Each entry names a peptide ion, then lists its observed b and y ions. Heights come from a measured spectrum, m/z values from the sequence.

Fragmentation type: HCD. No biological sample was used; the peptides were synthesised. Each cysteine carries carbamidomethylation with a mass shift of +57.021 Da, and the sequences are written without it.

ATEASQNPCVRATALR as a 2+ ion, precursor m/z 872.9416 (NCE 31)
• 173.092 218 (b2)
• 175.119 1000 (y1)
• 302.135 227 (b3)
• 460.288 104 (y4)
• 522.293 313 (y9++)
• 531.325 202 (y5)
• 643.343 130 (y11++)
• 686.859 140 (y12++)
• 702.305 114 (b7)
• 722.378 936 (y13++)
• 1214.558 121 (b11)
• 1457.680 108 (b14)
• 1570.764 361 (b15)

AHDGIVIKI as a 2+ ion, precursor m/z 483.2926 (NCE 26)
• 132.102 118 (y1)
• 209.103 679 (b2)
• 260.197 567 (y2)
• 324.130 171 (b3)
• 373.281 127 (y3)
• 381.152 47 (b4)
• 417.745 70 (b8++)
• 447.774 445 (y8++)
• 472.349 59 (y4)
• 494.236 291 (b5)
• 585.433 18 (y5)
• 593.304 875 (b6)
• 642.455 151 (y6)
• 706.388 1000 (b7)
• 757.482 538 (y7)
• 834.483 54 (b8)

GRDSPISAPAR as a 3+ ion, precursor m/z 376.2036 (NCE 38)
• 172.108 129 (y3++)
• 175.119 944 (y1)
• 214.130 30 (b2)
• 246.156 113 (y2)
• 257.124 226 (b5++)
• 329.157 180 (b3)
• 343.209 458 (y3)
• 357.182 34 (b7++)
• 414.246 154 (y4)
• 416.189 1000 (b4)
• 501.278 720 (y5)
• 513.242 26 (b5)

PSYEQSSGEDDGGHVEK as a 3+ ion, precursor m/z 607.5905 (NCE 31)
• 147.113 177 (y1)
• 185.092 260 (b2)
• 256.645 24 (y4++)
• 276.155 273 (y2)
• 313.666 273 (y6++)
• 348.155 98 (b3)
• 371.180 315 (y7++)
• 375.224 167 (y3)
• 428.693 446 (y8++)
• 477.198 344 (b4)
• 493.215 83 (y9++)
• 512.283 73 (y4)
• 521.725 203 (y10++)
• 565.241 108 (y11++)
• 569.304 119 (y5)
• 605.257 364 (b5)
• 608.757 123 (y12++)
• 626.326 413 (y6)
• 692.289 147 (b6)
• 723.774 106 (b14++)
• 737.308 91 (y14++)
• 741.353 549 (y7)
• 779.321 104 (b7)
• 818.840 93 (y15++)
• 836.342 166 (b8)
• 856.380 1000 (y8)
• 862.356 148 (y16++)
• 965.385 75 (b9)
• 985.422 130 (y9)
• 1042.444 300 (y10)
• 1080.412 44 (b10)
• 1129.476 101 (y11)
• 1216.508 91 (y12)

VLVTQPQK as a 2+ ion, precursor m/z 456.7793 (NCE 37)
• 147.113 34 (y1)
• 213.160 284 (b2)
• 275.171 60 (y2)
• 312.228 7 (b3)
• 372.224 1000 (y3)
• 500.283 29 (y4)
• 601.330 168 (y5)
• 700.399 261 (y6)
• 813.483 67 (y7)

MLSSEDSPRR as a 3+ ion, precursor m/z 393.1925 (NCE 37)
• 175.119 399 (y1)
• 214.640 68 (y3++)
• 245.132 36 (b2)
• 258.156 1000 (y4++)
• 315.670 122 (y5++)
• 331.220 11 (y2)
• 380.191 38 (y6++)
• 423.707 148 (y7++)
• 428.273 37 (y3)
• 467.223 440 (y8++)
• 515.305 79 (y4)
• 523.765 107 (y9++)
• 630.332 38 (y5)
• 846.406 27 (y7)
• 933.438 31 (y8)

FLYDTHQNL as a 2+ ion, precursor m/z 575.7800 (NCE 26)
• 132.102 20 (y1)
• 246.145 16 (y2)
• 261.160 402 (b2)
• 374.203 23 (y3)
• 424.223 15 (b3)
• 445.704 44 (y7++)
• 453.211 7 (b7++)
• 502.246 26 (y8++)
• 510.233 22 (b8++)
• 511.262 47 (y4)
• 539.250 8 (b4)
• 612.310 136 (y5)
• 640.298 5 (b5)
• 727.337 193 (y6)
• 890.400 1000 (y7)
• 905.415 19 (b7)
• 1003.484 113 (y8)
• 1019.458 25 (b8)

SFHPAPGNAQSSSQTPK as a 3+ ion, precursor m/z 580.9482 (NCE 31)
• 147.113 125 (y1)
• 244.166 329 (y2)
• 319.158 38 (b6++)
• 324.172 26 (y6++)
• 345.213 86 (y3)
• 372.167 277 (b3)
• 404.690 212 (b8++)
• 440.209 385 (b9++)
• 473.272 38 (y4)
• 504.238 41 (b10++)
• 540.257 364 (b5)
• 560.304 183 (y5)
• 601.294 87 (y12++)
• 637.309 48 (b6)
• 647.336 371 (y6)
• 694.331 149 (b7)
• 734.368 1000 (y7)
• 808.374 515 (b8)
• 827.403 50 (y16++)
• 862.427 230 (y8)
• 879.411 260 (b9)
• 933.464 55 (y9)

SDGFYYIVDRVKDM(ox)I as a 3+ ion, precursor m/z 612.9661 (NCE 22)
• 132.102 22 (y1)
• 203.066 299 (b2)
• 260.088 111 (b3)
• 407.156 80 (b4)
• 496.266 53 (y8++)
• 552.808 69 (y9++)
• 570.219 16 (b5)
• 634.339 381 (y10++)
• 715.871 1000 (y11++)
• 789.405 149 (y12++)
• 817.916 973 (y13++)
• 875.429 122 (y14++)
• 991.524 20 (y8)

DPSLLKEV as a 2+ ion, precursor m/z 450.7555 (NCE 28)
• 118.086 229 (y1)
• 213.087 559 (b2)
• 247.129 84 (y2)
• 300.119 418 (b3)
• 301.200 15 (y5++)
• 327.695 10 (b6++)
• 344.716 53 (y6++)
• 375.224 545 (y3)
• 392.216 136 (b7++)
• 393.242 1000 (y7++)
• 413.203 163 (b4)
• 488.308 839 (y4)
• 526.287 207 (b5)
• 601.392 318 (y5)
• 654.382 53 (b6)
• 688.424 769 (y6)
• 783.425 247 (b7)
• 785.477 34 (y7)

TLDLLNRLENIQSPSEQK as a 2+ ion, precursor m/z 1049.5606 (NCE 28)
• 147.113 82 (y1)
• 215.139 21 (b2)
• 275.171 312 (y2)
• 330.166 80 (b3)
• 404.214 75 (y3)
• 443.250 59 (b4)
• 491.246 48 (y4)
• 588.299 1000 (y5)
• 675.331 714 (y6)
• 755.915 29 (b13++)
• 771.897 22 (y13++)
• 803.389 280 (y7)
• 826.478 117 (b7)
• 884.981 648 (y15++)
• 912.479 21 (b16++)
• 916.473 124 (y8)
• 939.562 77 (b8)
• 942.495 103 (y16++)
• 976.508 29 (b17++)
• 1030.516 232 (y9)
• 1068.605 302 (b9)
• 1159.559 72 (y10)
• 1182.648 171 (b10)
• 1272.643 72 (y11)
• 1295.732 390 (b11)
• 1423.790 382 (b12)
• 1510.822 468 (b13)
• 1542.787 30 (y13)
• 1823.950 61 (b16)

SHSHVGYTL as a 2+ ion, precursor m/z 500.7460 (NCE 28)
• 132.102 316 (y1)
• 225.098 492 (b2)
• 233.150 1000 (y2)
• 274.632 24 (b5++)
• 303.143 247 (b6++)
• 312.130 46 (b3)
• 384.675 699 (b7++)
• 396.213 35 (y3)
• 435.199 887 (b8++)
• 449.189 253 (b4)
• 453.234 15 (y4)
• 457.230 98 (y8++)
• 548.258 368 (b5)
• 552.303 37 (y5)
• 605.279 452 (b6)
• 689.362 20 (y6)
• 768.342 813 (b7)
• 776.394 335 (y7)
• 869.390 200 (b8)

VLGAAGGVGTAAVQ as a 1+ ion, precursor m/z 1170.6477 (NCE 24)
• 341.218 15 (b4)
• 412.255 27 (b5)
• 469.277 23 (b6)
• 489.267 11 (y5)
• 526.298 170 (b7)
• 546.288 62 (y6)
• 625.367 667 (b8)
• 645.357 76 (y7)
• 682.388 122 (b9)
• 702.378 95 (y8)
• 759.400 181 (y9)
• 783.436 281 (b10)
• 830.437 95 (y10)
• 854.473 526 (b11)
• 901.474 27 (y11)
• 925.510 813 (b12)
• 958.495 137 (y12)
• 1024.579 1000 (b13)
• 1071.579 20 (y13)